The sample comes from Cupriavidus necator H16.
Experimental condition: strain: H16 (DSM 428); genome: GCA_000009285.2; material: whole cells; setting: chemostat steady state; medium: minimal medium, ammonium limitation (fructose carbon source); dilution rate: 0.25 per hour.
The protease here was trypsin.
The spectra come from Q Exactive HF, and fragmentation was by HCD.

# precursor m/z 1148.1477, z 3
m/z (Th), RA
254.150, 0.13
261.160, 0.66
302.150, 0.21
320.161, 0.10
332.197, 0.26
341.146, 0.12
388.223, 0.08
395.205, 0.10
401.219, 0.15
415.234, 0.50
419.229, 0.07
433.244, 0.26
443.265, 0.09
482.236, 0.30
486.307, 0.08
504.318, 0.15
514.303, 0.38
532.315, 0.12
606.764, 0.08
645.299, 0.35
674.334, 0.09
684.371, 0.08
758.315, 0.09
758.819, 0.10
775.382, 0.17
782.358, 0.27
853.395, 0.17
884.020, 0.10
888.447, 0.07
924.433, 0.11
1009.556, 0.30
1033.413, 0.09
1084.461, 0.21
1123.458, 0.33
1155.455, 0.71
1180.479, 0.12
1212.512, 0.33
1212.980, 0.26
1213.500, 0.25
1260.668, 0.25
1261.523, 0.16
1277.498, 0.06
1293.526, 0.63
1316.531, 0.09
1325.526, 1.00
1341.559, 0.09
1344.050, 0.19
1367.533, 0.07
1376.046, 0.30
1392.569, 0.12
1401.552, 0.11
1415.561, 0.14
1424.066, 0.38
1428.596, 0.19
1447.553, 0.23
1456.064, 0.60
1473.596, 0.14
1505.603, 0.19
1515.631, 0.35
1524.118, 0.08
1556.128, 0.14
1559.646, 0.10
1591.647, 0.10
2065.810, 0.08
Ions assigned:
  395.205 y3 +YGR
  482.236 y4 +S
  645.299 y5 +Y
  782.358 y6 +H
  853.395 y7 +A
  924.433 y8 +A
  1084.461 y9 +C[Carbamidomethyl]
  1212.512 y11 +GA
  606.764 y11^2+
  1341.559 y12 +E
  1428.596 y13 +S
  1515.631 y14 +S
  758.315 y14^2+
  2065.810 y19
  1033.413 y19^2+
  1155.455 y21^2+ +PM[Oxidation]
  1325.526 y24^2+ +PEN
  1376.046 y25^2+ +T
  1456.064 y26^2+ +C[Carbamidomethyl]
  1505.603 y27^2+ +V
  1556.128 y28^2+ +T
  1591.647 y29^2+ +A
  261.160 b2 +LF
  332.197 b3 +A
  433.244 b4 +T
  532.315 b5 +V
  1123.458 y21-CH4SO^2+
  1293.526 y24-CH4SO^2+
  1316.531 y24-H2O^2+
  1344.050 y25-CH4SO^2+
  1367.533 y25-NH3^2+
  1424.066 y26-CH4SO^2+
  1447.553 y26-NH3^2+
  1473.596 y27-CH4SO^2+
  1524.118 y28-CH4SO^2+
  1559.646 y29-CH4SO^2+
  415.234 b4-H2O
  514.303 b5-H2O
  674.334 b6-H2O
  775.382 b7-H2O
  504.318 a5
  302.150 internal FAT-H2O
  320.161 internal FAT
  341.146 internal PEN
  419.229 internal FATV
  758.819 y14^2+ isotope
Call: LFATVC[Carbamidomethyl]TPENPM[Oxidation]GSC[Carbamidomethyl]M[Oxidation]VSSEGAC[Carbamidomethyl]AAHYSYGR
Estimated probability: 99%
Chemical formula: C142H216N40O50S5; Explained intensity: 82%; Bond coverage: 19 of 30; Organism: Cupriavidus necator; Measured neutral mass: 3441.421 Da